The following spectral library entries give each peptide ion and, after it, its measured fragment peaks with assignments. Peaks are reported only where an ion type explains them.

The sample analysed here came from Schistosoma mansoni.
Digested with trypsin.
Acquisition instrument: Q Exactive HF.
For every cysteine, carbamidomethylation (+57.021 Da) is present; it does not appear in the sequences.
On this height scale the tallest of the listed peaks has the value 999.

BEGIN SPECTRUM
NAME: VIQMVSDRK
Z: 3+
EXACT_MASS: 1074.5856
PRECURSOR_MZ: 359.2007
84.045;265 "immonium Q-NH3"
84.081;526 "immonium K-NH3"
86.097;999 "immonium L/I"
101.071;186 "immonium Q"
129.102;508 "y(1)-H2O"
130.086;225 "y(1)-NH3"
147.112;238 "y(1)"
185.164;130 "a(2)"
472.256;108 "b(4)"
505.273;137 "y(4)"
604.342;69 "y(5)"
735.379;76 "y(6)"
END SPECTRUM
Assignment confidence: 90%

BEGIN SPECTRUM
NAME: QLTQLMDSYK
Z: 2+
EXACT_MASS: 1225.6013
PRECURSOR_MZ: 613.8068
86.097;934 "immonium L/I"
101.071;232 "a(1)"
129.102;512 "y(1)-H2O"
130.086;160 "y(1)-NH3"
136.075;271 "immonium Y"
147.112;309 "y(1)"
187.143;104 "LT-CO internal"
197.128;509 "LT-H2O internal"
214.155;453 "a(2)"
215.139;55 "LT internal"
224.139;144 "b(2)-H2O"
225.123;77 "b(2)-NH3"
230.114;117 "TQ internal"
242.149;108 "b(2)"
310.176;122 "y(2)"
325.187;80 "b(3)-H2O"
397.207;352 "y(3)"
512.234;297 "y(4)"
643.274;552 "y(5)"
756.355;643 "y(6)"
812.397;124 "b(7)-H2O"
867.395;134 "y(7)-NH3"
985.464;999 "y(8)"
END SPECTRUM
Assignment confidence: 99%